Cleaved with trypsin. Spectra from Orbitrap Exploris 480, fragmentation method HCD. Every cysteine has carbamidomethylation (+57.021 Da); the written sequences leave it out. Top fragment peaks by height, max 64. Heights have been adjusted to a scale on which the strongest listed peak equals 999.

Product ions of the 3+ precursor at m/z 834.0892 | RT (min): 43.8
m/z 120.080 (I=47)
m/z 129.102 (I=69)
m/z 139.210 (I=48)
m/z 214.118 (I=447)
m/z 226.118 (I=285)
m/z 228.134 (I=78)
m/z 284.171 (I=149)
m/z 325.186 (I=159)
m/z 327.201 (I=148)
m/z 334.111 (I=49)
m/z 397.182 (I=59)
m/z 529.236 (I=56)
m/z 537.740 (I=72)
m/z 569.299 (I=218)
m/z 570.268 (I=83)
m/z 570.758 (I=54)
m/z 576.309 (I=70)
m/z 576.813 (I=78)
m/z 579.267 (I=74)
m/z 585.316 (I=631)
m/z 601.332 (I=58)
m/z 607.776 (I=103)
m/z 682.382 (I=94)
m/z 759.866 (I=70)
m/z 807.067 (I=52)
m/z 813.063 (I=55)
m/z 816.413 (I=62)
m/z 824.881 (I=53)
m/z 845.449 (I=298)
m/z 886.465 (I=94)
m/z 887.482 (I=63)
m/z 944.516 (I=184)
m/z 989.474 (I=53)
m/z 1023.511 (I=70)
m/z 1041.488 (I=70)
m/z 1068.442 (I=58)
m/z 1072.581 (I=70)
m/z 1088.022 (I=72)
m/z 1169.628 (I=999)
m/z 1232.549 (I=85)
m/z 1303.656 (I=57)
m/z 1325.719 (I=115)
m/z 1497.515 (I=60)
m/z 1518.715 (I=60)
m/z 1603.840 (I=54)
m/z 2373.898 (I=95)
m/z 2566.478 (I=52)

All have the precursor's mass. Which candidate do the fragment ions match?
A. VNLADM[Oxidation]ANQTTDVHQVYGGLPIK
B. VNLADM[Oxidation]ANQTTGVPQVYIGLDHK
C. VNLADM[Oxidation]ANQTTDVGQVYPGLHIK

Answer: B
Matched b and y ion counts: 3 for A, 12 for B and 3 for C.

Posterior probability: 99%
Peak identities: 129.102 -> y1-H2O, 214.118 -> b2, 226.118 -> internal PQ, 228.134 -> internal NL, 284.171 -> y2, 325.186 -> internal VPQ, 327.201 -> b3, 569.299 -> y5, 576.309 -> y10-H2O++, 576.813 -> y10-H2O++ isotope, 585.316 -> y10++, 601.332 -> internal PQVYI, 682.382 -> y6, 845.449 -> y7, 944.516 -> y8, 1072.581 -> y9, 1169.628 -> y10, 1232.549 -> b12, 1325.719 -> y12